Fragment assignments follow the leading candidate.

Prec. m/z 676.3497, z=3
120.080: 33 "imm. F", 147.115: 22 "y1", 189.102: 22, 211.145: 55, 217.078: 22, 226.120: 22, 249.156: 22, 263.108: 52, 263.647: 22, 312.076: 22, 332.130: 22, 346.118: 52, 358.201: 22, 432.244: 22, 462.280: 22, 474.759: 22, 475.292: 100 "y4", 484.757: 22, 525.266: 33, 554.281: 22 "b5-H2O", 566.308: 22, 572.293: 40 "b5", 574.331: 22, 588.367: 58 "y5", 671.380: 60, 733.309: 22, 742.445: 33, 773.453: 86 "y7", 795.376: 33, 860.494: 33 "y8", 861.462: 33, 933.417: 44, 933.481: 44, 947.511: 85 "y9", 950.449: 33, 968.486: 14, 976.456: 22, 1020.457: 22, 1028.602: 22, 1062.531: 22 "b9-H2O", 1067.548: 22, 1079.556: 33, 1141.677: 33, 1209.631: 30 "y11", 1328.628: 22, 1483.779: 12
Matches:
#1 LLSEEVFDFSSGQITQVK, 0.90
PTMs: none; Chemical formula: C91H143N21O31; Theoretical neutral mass: 2026.0259 Da; Share of listed intensity explained: 35%; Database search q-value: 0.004; Protein: Exportin-1 (XPO1, A0A218PI30); Protein positions: 173-190; Neutral mass: 2026.027 Da

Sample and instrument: Taxonomy: Sus scrofa domesticus. The sample: material: spermatozoa. Cleaved with trypsin. The peptides were measured on TripleTOF 5600.